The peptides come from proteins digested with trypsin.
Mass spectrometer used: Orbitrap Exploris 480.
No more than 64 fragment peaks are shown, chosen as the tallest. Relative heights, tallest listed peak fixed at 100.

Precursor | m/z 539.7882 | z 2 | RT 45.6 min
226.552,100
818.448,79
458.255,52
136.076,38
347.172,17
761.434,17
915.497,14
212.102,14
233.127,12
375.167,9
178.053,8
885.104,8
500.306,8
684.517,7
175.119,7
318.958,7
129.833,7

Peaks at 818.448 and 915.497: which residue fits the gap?
Peak-to-peak difference 97.049; matches proline (P), residue mass 97.053.

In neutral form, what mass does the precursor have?
(m/z − 1.00728) × 2 = 1077.562 Da.

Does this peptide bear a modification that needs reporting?
The answer is no.

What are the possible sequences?
YPGGYPGVIR
Certainty: secure

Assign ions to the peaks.
y1: 175.12
y7: 761.43
y8: 818.45
y9: 915.50
y9++: 458.26
b4: 375.17
a2: 233.13
a4: 347.17
int. PGG: 212.10
Imm-Y: 136.08